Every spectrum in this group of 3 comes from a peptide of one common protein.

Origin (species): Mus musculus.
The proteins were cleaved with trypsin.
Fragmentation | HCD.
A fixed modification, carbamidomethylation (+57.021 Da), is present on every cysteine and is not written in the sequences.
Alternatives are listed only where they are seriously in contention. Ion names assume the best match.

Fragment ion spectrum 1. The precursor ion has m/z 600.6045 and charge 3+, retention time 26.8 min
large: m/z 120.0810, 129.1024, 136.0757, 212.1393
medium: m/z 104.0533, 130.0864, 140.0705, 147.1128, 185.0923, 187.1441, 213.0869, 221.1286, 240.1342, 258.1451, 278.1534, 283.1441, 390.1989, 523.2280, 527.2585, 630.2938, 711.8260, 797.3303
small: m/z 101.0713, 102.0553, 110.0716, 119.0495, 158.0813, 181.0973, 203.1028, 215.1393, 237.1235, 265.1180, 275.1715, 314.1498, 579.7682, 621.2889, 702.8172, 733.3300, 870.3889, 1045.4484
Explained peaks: y1 +K 147.11; y3 +NE 390.20; y4 +H 527.26; y8 1045.45; y8^2 523.23; y10^2 +TL 630.29; y11^2 +Y 711.83; b9^2 579.77; y1-H2O 129.10; y1-NH3 130.09; y2-H2O 258.15; y10-H2O^2 621.29; y11-H2O^2 702.82; b2-H2O 213.09; a1 102.06; a2 203.10; internal-TL-CO 187.14; internal-TL 215.14; internal-YT-CO 237.12; internal-YT 265.12; imm. H 110.07; imm. F 120.08; imm. Y 136.08
Possible sequences: {"ETFYTLSCRDHNEK": 0.99}

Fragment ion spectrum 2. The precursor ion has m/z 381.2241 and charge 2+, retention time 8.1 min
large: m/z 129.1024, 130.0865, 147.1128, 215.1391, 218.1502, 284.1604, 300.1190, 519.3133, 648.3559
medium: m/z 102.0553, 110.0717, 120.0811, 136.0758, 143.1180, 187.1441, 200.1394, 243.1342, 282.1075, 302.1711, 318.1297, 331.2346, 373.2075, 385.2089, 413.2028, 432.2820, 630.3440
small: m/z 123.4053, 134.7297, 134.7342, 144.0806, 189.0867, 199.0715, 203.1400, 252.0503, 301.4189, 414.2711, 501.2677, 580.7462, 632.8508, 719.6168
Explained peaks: y1 +K 147.11; y2 +A 218.15; y3 +L 331.23; y4 +T 432.28; y5 +S 519.31; y6 +E 648.36; b2 +IE 243.13; y1-H2O 129.10; y1-NH3 130.09; y2-H2O 200.14; y4-H2O 414.27; y6-H2O 630.34; b4-H2O 413.20; a2 215.14; a3 302.17; internal-ST 189.09; internal-EST-H2O 300.12; internal-EST 318.13; internal-STLA 373.21; imm. E 102.06
Possible sequences: {"IESTLAK": 0.99}

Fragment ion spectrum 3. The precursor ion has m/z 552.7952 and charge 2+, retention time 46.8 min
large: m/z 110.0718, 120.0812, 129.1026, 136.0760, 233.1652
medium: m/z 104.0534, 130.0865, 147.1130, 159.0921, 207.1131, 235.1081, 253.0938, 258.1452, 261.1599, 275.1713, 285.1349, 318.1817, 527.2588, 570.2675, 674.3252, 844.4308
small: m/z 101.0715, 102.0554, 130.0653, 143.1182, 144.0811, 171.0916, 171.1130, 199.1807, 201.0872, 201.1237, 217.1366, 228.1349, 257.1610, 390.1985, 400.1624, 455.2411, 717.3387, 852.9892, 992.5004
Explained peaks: y1 +K 147.11; y2 +Q 275.17; y3 +D 390.20; y4 +H 527.26; y5 +F 674.33; y7 +GL 844.43; b2 +IF 261.16; b3 +G 318.18; y1-H2O 129.10; y1-NH3 130.09; y2-H2O 257.16; y2-NH3 258.15; a2 233.17; internal-GL-CO 143.12; internal-GL 171.11; internal-HD 253.09; internal-FH 285.13; internal-FHD 400.16; internal-GLFH 455.24; imm. Q 101.07; imm. H 110.07; imm. F 120.08
Possible sequences: {"IFGLFHDQK": 0.99}

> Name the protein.
Guanylyl cyclase C (Gucy2c, Q3UWA6).

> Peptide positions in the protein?
ETFYTLSCRDHNEK (678-691), IESTLAK (740-746), IFGLFHDQK (747-755).

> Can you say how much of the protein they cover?
30 of 1072 amino acid residues (3%).